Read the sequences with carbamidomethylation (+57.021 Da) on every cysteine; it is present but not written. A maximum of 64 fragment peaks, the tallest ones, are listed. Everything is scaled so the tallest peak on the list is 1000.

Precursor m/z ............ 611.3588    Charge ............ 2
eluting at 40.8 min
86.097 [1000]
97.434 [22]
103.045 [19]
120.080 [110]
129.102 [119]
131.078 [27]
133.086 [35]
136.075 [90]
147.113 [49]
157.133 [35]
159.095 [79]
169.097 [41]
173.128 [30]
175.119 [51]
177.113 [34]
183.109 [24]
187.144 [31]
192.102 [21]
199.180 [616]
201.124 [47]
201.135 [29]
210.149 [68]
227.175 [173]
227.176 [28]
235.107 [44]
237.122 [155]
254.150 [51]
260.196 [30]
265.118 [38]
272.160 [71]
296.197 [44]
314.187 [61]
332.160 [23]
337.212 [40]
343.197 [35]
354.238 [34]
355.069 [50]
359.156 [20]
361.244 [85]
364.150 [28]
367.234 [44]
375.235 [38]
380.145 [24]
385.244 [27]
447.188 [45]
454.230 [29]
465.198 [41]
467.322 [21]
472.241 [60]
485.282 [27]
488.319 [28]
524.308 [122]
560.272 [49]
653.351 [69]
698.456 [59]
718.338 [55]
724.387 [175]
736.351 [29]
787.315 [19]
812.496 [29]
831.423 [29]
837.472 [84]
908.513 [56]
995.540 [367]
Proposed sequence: IISAIAEYTIK
Conf.: 99%
Monoisotopic mass: 1220.7016 Da; Intensity explained: 71%; Bond coverage: 9 of 10; Source protein: Uncharacterized protein (LOC112291799, A0A2K1JIX3); Order not shown by the fragments: none
Identified fragments: {"L/I immonium": 86.097, "y1-H2O": 129.102, "Y immonium": 136.075, "y1": 147.113, "internal-IS-CO": 173.128, "a2": 199.180, "internal-IS": 201.124, "b2": 227.175, "internal-YT-CO": 237.122, "internal-ISA-H2O": 254.150, "y2": 260.196, "internal-YT": 265.118, "internal-ISA": 272.160, "b3-H2O": 296.197, "internal-SAIA": 343.197, "y3": 361.244, "internal-AEY": 364.150, "b4-H2O": 367.234, "b4": 385.244, "internal-AEYT": 465.198, "y4": 524.308, "y5": 653.351, "y6": 724.387, "y7": 837.472, "y8": 908.513, "y9": 995.540}

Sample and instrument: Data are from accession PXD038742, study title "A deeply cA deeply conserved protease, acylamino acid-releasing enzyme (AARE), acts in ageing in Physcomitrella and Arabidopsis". Protonema extracts; anti-GFP (GFP-Trap) immunoprecipitation of Citrine-tagged AARE; SDS-PAGE band excision or on-bead trypsin digestion, C18 StageTips; nanoLC-MS/MS on Orbitrap Q Exactive Plus; Mascot and MaxQuant label-free quantification. Experimental condition: organism: Physcomitrella patens. Protein cleavage by trypsin.